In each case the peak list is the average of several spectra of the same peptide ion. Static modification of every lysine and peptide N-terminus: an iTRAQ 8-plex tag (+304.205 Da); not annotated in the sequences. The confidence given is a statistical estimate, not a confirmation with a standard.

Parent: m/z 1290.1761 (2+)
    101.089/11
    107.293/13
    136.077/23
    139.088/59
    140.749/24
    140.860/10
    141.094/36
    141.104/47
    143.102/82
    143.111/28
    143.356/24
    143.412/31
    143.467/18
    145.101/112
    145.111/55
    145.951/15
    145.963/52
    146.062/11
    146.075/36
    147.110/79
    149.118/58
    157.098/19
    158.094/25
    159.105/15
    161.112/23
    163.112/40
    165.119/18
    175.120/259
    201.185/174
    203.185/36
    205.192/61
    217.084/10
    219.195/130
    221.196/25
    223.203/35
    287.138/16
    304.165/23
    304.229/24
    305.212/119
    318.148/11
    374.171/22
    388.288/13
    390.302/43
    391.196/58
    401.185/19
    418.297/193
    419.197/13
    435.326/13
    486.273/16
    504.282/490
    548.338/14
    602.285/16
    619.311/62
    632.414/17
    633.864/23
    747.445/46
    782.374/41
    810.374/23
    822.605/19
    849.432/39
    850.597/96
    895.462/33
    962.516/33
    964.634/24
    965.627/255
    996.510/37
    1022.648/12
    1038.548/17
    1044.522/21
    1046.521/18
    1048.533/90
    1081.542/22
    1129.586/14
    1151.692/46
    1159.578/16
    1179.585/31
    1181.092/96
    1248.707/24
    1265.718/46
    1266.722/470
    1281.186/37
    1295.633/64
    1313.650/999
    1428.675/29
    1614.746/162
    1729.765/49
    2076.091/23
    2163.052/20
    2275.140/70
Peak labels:
175.120 → y1
304.165 → y2
391.196 → y3
504.282 → y4
619.311 → y5
782.374 → y6
895.462 → y7
996.510 → y8
1159.578 → y9
1313.650 → y11
1428.675 → y12
1614.746 → y14
1729.765 → y15
1081.542 → y16++
418.297 → b1
850.597 → b2
965.627 → b3
1022.648 → b4
1151.692 → b5
1266.722 → b6
2076.091 → b13
1038.548 → b13++
158.094 → y1-NH3
287.138 → y2-NH3
374.171 → y3-NH3
486.273 → y4-H2O
602.285 → y5-NH3
1295.633 → y11-H2O
1248.707 → b6-H2O
1129.586 → b15-H2O++
390.302 → a1
822.605 → a2
1281.186 → parent-H2O++
217.084 → SE internal
318.148 → PGY internal
419.197 → PGYT internal
548.338 → KD internal
136.077 → imm(Y)
305.212 → intact tag
Possible identities:
* LKDGEDPGYTLYDLSER | 0.99
Monoisotopic mass: 2578.3376 Da
Explained intensity: 65%
Residues whose order the peaks leave open: P7-G8

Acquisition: The sample under study is from Escherichia coli. Peptides were fragmented with HCD.